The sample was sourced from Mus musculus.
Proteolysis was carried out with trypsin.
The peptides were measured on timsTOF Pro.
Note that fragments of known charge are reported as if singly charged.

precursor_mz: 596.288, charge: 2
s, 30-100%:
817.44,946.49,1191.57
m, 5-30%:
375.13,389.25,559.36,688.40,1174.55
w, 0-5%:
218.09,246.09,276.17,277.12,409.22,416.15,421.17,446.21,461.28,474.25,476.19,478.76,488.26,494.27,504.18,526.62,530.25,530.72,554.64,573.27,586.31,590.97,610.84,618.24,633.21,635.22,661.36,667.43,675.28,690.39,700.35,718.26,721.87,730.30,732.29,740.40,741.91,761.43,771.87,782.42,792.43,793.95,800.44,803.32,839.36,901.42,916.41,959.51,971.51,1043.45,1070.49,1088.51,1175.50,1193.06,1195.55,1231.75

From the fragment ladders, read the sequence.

The precursor m/z of 596.288 at charge 2+ translates to a neutral mass of 1190.561 Da.

y series, C-terminal residue first, counted from water plus a proton (19.018):
y2 276.17: +257.15 = a gap that fits E + K, or R + T (order open)
y3 389.25: +113.08 = L/I
y5 559.36: +170.11 = a gap that fits A + V, or G + L/I (order open)
y6 688.40: +129.04 = E
y7 817.44: +129.04 = E
y8 946.49: +129.05 = E
Delta mass, final y ion to intact peptide (MH+): 245.08 = a gap that fits M + N (order open)

b series, N-terminal end first, starting from the mass of a proton (1.007):
b2 246.09: +245.08 = a gap that fits M + N (order open)
b3 375.13: +129.04 = E
b4 504.18: +129.05 = E
b5 633.21: +129.03 = E
b6 732.29: +99.08 = V
b7 803.32: +71.03 = A
b8 916.41: +113.09 = L/I
From: last b ion; to: whole peptide (MH+ - H2O); difference: 257.15 = a gap that fits E + K, or R + T (order open)

Reading, N- to C-terminus: <gap 245.08>EEEVAL<gap 257.15> (unresolved stretches are given as masses). Any L could be I.

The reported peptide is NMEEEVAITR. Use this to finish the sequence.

245.08 Da is NM, whose residues add up to 245.083.
257.15 Da is TR, whose residues add up to 257.149.
The whole peptide comes to 1190.560 Da, against 1190.561 measured.

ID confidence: 0.99
Assigned peaks: parent 1191.57, y8 946.49, y7 817.44, y6 688.40, y5 559.36, y3 389.25, b3 375.13, b5 633.21, b2 246.09, b6 732.29, b4 504.18, b7 803.32, y2 276.17, b8 916.41